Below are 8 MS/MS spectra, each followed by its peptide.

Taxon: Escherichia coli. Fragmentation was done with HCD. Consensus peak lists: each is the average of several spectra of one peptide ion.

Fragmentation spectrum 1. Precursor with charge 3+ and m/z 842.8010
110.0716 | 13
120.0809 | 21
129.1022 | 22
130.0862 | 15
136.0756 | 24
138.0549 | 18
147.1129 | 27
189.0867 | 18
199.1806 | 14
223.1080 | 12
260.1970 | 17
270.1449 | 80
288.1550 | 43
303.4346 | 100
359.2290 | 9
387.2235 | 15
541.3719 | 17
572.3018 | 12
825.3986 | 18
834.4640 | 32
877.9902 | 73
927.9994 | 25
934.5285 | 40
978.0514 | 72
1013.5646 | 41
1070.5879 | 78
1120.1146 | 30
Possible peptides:
1. TSVVNASISGDTSQQGLARLPALLK 0.90
Calculated mass: 2525.3813 Da
Matched peaks: 270.1449 -> b3-H2O; 1070.5879 -> y21^2; 877.9902 -> y17^2; 978.0514 -> y19^2; 288.1550 -> b3; 1013.5646 -> y20^2; 934.5285 -> y18^2; 834.4640 -> y16^2; 1120.1146 -> y22^2; 147.1129 -> y1; 129.1022 -> y1-H2O; 189.0867 -> b2; 260.1970 -> y2; 541.3719 -> y5; 130.0862 -> y1-NH3; 387.2235 -> b4; 572.3018 -> b6; 359.2290 -> a4

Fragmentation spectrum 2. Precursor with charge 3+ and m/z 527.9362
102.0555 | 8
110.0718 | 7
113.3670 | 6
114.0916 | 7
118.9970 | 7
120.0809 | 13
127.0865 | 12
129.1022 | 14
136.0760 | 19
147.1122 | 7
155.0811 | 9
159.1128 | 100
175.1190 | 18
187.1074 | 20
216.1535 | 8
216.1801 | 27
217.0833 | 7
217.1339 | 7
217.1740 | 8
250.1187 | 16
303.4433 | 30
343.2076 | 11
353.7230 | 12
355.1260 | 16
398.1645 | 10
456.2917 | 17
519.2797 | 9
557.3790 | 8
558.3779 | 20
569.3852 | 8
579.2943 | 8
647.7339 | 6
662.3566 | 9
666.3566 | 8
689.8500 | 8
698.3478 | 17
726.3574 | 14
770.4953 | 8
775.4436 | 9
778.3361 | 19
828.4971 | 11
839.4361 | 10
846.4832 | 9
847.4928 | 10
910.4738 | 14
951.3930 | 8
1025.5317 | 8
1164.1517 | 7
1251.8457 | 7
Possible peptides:
1. SVEENLALFEKM[Oxidation]R 0.99
Calculated mass: 1580.7868 Da
Matched peaks: 159.1128 -> a2; 187.1074 -> b2; 175.1190 -> y1; 698.3478 -> y11^2; 910.4738 -> y7; 726.3574 -> y5; 120.0809 -> immonium F; 839.4361 -> y6; 775.4436 -> y6-CH4SO; 662.3566 -> y5-CH4SO; 846.4832 -> y7-CH4SO; 579.2943 -> y4; 689.8500 -> y11-NH3^2; 102.0555 -> immonium E; 666.3566 -> y11-CH4SO^2

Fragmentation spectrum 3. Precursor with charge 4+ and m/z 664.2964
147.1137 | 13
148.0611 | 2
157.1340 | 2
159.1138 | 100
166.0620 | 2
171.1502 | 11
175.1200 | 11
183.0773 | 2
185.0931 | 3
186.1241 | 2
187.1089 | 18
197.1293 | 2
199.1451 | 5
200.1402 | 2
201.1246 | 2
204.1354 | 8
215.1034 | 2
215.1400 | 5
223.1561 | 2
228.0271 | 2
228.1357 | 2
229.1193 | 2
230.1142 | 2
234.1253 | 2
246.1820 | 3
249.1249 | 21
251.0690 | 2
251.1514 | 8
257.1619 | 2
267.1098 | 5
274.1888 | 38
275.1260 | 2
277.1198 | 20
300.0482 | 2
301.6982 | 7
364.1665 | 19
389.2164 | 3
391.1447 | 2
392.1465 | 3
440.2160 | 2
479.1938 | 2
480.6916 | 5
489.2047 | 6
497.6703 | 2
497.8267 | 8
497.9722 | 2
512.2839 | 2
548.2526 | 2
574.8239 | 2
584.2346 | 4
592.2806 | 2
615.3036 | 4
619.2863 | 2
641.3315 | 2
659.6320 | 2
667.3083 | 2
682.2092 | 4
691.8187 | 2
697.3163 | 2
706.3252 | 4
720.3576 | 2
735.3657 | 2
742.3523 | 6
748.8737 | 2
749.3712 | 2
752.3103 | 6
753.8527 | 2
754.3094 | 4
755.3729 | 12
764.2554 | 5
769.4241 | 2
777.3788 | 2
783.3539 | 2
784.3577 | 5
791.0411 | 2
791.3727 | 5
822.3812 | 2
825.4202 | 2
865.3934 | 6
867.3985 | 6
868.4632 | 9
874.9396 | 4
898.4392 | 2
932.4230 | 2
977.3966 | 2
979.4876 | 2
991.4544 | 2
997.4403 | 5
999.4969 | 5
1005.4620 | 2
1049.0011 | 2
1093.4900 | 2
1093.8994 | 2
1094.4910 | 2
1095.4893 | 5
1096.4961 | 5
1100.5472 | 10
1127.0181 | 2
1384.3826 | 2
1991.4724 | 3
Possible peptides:
1. SVFELTQQH[Phospho]HHDHLIC[Carbamidomethyl]LDC[Carbamidomethyl]GK 0.90
Calculated mass: 2653.1567 Da
Matched peaks: 159.1138 -> a2; 364.1665 -> y3; 187.1089 -> b2; 147.1137 -> y1; 204.1354 -> y2; 752.3103 -> y6; 865.3934 -> y7; 1096.4961 -> y17^2; 592.2806 -> y5; 479.1938 -> y4; 186.1241 -> y2-H2O

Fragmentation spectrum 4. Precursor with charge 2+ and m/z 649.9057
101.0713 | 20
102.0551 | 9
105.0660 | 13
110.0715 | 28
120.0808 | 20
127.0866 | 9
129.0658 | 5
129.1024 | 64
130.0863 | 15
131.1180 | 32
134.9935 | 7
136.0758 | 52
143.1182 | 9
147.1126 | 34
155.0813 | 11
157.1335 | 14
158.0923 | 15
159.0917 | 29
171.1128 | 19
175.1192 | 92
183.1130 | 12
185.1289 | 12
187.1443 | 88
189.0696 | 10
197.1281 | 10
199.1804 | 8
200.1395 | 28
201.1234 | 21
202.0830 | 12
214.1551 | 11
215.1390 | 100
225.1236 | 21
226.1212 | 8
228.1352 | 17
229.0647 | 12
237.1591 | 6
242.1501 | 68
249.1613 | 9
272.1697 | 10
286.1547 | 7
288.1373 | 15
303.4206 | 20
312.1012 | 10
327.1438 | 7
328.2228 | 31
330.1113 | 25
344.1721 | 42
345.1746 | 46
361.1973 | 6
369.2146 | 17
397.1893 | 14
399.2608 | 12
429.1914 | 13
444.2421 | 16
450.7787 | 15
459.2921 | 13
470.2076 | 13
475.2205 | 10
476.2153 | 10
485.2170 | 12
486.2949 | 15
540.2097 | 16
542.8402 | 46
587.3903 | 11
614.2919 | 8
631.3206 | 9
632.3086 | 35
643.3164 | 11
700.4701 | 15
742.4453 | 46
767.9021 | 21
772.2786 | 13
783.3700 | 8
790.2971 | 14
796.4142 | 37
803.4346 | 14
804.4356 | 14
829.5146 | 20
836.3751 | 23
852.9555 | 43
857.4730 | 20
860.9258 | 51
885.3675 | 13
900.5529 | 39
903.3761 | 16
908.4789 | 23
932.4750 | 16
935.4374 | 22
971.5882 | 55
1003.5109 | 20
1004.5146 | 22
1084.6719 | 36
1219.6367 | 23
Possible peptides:
1. TLLAAEIKLAQK 0.99
Calculated mass: 1297.7969 Da
Matched peaks: 215.1390 -> b2; 187.1443 -> a2; 129.1024 -> y1-H2O; 971.5882 -> y9; 542.8402 -> y10^2; 900.5529 -> y8; 1084.6719 -> y10; 147.1126 -> y1; 328.2228 -> b3; 101.0713 -> immonium Q; 829.5146 -> y7; 130.0863 -> y1-NH3; 700.4701 -> y6; 486.2949 -> y9^2; 450.7787 -> y8^2; 459.2921 -> y4; 399.2608 -> b4; 587.3903 -> y5; 197.1281 -> b2-H2O; 102.0551 -> immonium E

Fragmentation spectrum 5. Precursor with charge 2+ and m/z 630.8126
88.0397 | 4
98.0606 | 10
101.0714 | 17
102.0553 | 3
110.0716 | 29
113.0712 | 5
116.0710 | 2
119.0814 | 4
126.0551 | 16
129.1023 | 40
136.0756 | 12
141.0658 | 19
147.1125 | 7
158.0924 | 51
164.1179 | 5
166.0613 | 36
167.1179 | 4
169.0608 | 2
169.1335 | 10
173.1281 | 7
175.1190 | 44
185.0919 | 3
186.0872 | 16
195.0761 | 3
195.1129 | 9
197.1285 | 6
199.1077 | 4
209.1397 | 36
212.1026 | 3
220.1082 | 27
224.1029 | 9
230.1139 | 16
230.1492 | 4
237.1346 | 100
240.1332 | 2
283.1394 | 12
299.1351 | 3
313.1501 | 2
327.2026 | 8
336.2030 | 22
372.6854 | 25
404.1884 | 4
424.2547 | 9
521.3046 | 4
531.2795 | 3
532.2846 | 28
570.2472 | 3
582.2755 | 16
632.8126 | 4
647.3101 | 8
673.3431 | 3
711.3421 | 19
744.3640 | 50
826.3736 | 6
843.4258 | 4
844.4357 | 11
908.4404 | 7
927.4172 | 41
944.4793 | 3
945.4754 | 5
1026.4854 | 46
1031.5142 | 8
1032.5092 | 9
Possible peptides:
1. TQSTVPDKNDR 0.99
Calculated mass: 1259.6106 Da
Matched peaks: 158.0924 -> y1-NH3; 744.3640 -> y6; 175.1190 -> y1; 532.2846 -> y4; 372.6854 -> y6^2; 101.0714 -> immonium Q; 230.1139 -> b2; 1032.5092 -> y9 isotope; 647.3101 -> y5; 1031.5142 -> y9; 88.0397 -> immonium D; 404.1884 -> y3; 843.4258 -> y7; 299.1351 -> b3-H2O; 944.4793 -> y8; 212.1026 -> b2-H2O; 570.2472 -> internal PDKND

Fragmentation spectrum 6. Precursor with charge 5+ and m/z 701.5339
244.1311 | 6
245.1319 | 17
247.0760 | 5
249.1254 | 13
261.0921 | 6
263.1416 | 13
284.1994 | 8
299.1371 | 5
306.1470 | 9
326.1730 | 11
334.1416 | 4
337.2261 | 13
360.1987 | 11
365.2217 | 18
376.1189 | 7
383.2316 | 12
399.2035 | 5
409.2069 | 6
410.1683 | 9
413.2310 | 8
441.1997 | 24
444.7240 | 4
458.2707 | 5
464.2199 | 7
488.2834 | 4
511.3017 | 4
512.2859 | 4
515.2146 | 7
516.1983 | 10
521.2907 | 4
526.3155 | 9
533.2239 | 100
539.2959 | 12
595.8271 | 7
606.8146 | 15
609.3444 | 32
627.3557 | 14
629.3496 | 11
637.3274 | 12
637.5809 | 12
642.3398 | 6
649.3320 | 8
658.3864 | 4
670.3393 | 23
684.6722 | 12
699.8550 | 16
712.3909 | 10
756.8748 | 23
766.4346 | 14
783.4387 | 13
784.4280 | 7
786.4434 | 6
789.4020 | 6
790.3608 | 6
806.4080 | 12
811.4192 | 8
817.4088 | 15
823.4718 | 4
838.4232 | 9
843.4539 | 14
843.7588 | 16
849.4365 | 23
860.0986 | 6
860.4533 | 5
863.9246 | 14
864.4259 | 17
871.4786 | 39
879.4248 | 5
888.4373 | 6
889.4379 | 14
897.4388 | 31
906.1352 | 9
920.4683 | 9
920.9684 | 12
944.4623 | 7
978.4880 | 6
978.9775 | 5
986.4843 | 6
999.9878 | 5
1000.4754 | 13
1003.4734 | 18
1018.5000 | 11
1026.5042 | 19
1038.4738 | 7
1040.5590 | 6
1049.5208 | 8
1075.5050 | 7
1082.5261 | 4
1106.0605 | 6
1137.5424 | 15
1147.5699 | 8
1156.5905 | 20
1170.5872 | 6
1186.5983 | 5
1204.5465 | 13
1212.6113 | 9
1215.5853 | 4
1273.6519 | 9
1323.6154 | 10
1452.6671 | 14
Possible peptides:
1. TFGFGAGREDVWEPDLDVNWGDEKAWLTHR 0.99
Calculated mass: 3502.6331 Da
Matched peaks: 441.1997 -> internal PDLD; 756.8748 -> y12^2; 1026.5042 -> y17^2; 864.4259 -> y14^2 isotope; 699.8550 -> y11^2; 606.8146 -> y10^2; 1137.5424 -> b11; 1452.6671 -> b13; 863.9246 -> y14^2; 783.4387 -> y6; 249.1254 -> b2; 920.9684 -> y15^2 isotope; 684.6722 -> y17^3; 806.4080 -> y13^2; 326.1730 -> internal PDL; 1323.6154 -> b12; 712.3909 -> y5; 920.4683 -> y15^2; 526.3155 -> y4; 1212.6113 -> y10; 306.1470 -> b3; 413.2310 -> y3; 1038.4738 -> b10; 1040.5590 -> y8; 512.2859 -> y8-NH3^2; 1082.5261 -> y18-NH3^2

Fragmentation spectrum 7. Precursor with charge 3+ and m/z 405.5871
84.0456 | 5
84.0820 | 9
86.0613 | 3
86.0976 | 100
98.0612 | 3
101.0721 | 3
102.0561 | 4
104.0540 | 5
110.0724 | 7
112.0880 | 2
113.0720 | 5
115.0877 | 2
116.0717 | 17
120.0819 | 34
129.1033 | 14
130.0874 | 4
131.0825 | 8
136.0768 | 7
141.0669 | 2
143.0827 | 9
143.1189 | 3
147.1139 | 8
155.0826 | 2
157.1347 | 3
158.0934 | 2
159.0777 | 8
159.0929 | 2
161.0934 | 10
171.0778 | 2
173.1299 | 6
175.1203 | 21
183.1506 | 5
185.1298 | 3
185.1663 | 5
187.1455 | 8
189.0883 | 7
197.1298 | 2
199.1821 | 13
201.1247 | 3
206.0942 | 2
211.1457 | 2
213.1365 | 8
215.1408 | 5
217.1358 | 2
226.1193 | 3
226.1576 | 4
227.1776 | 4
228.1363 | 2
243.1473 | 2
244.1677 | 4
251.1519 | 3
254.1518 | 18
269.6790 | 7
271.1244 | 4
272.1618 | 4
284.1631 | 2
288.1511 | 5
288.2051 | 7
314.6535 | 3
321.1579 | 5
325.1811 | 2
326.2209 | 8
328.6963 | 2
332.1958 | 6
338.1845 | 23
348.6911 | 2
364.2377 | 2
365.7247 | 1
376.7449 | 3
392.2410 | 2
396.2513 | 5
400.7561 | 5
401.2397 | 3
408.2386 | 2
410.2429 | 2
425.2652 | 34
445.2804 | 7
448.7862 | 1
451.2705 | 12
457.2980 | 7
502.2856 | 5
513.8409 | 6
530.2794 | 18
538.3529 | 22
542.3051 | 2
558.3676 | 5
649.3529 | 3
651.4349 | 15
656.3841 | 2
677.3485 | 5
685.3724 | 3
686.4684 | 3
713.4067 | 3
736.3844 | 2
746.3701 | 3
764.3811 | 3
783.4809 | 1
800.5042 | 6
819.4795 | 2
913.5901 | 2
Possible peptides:
1. STLLNKLLGQK 0.99
Calculated mass: 1213.7394 Da
Matched peaks: 86.0976 -> immonium L/I; 129.1033 -> y1-H2O; 161.0934 -> a2; 84.0820 -> immonium K-NH3; 147.1139 -> y1; 189.0883 -> b2; 445.2804 -> y4; 457.2980 -> y8^2; 332.1958 -> y3; 800.5042 -> y7; 513.8409 -> y9^2; 558.3676 -> y5; 84.0456 -> immonium Q-NH3; 400.7561 -> y7^2; 130.0874 -> y1-NH3; 101.0721 -> immonium Q; 284.1631 -> b3-H2O; 171.0778 -> b2-H2O; 913.5901 -> y8; 392.2410 -> y7-NH3^2; 783.4809 -> y7-NH3; 448.7862 -> y8-NH3^2

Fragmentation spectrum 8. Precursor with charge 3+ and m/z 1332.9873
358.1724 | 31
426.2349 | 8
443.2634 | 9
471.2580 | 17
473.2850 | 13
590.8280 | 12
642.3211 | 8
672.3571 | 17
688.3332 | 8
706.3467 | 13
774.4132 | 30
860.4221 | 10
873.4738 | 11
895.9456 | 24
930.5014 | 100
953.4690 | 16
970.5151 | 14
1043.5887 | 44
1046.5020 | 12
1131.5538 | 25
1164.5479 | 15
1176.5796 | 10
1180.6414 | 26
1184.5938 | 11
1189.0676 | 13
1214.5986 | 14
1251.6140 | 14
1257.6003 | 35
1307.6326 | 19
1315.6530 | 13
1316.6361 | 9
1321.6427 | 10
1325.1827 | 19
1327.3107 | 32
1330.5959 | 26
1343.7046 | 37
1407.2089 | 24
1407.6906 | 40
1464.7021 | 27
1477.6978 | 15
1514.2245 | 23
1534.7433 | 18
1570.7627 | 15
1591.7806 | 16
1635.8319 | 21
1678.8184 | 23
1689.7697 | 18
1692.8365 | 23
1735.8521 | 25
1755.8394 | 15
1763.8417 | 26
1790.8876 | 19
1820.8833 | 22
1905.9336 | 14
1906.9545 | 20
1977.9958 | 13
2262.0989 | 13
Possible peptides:
1. TGAQLGNSQLVDSLVHDGLWDAFNDYHIGVTAENLAR 0.99
Calculated mass: 3995.9402 Da
Matched peaks: 930.5014 -> y9; 1043.5887 -> y10; 1407.6906 -> y25^2 isotope; 1343.7046 -> y12; 1257.6003 -> y22^2; 1327.3107 -> p-NH3^3; 358.1724 -> b4; 774.4132 -> y7; 1464.7021 -> y26^2; 1763.8417 -> y32^2; 1180.6414 -> y11; 1735.8521 -> b17; 1131.5538 -> y20^2; 1407.2089 -> y25^2; 895.9456 -> y16^2; 1514.2245 -> y27^2; 1906.9545 -> b19 isotope; 1790.8876 -> y16; 672.3571 -> y12^2; 471.2580 -> b5; 1570.7627 -> y28^2; 1477.6978 -> b27^2; 1905.9336 -> b19; 2262.0989 -> y20; 1189.0676 -> y21^2; 473.2850 -> y4; 590.8280 -> y11^2; 873.4738 -> y8; 1184.5938 -> b12; 860.4221 -> y15^2; 443.2634 -> a5; 642.3211 -> b7